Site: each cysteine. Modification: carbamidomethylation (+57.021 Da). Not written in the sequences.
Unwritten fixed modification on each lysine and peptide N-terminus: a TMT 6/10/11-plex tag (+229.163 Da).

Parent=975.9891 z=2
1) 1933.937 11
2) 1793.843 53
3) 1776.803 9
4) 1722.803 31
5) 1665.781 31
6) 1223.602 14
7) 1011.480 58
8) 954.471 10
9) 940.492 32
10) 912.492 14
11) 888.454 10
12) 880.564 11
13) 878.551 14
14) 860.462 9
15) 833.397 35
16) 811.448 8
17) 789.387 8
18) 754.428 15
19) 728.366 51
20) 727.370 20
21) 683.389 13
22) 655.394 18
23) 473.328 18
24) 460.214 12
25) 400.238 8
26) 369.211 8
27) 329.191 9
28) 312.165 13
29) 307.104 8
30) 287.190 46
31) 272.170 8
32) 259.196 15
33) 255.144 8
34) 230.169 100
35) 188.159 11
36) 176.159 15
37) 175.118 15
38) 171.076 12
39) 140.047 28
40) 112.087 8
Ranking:
1) GP(ox)P(ox)GLAGEPGEP(ox)GTQGPR	0.75
2) another sequence or form	0.25
What each peak is:
112.087: imm R-NH3
175.118: y1
230.169: cleaved tag
255.144: y2-NH3
259.196: a1
272.170: y2
287.190: b1
312.165: y3-NH3
329.191: y3
400.238: b2
655.394: a5
683.389: b5
728.366: y7
754.428: b6
811.448: b7
912.492: a8
940.492: b8
1011.480: y10
1223.602: b11

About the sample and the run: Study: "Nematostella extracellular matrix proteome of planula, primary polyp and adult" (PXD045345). The sample material stems from Nematostella vectensis. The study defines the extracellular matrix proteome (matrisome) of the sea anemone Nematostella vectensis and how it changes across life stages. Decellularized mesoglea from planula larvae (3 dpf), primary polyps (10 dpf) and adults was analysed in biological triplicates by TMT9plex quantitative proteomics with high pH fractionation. Recorded for this sample: material: decellularized mesoglea (extracellular matrix). Peptides were generated by digestion with trypsin. Acquisition was done on Q Exactive.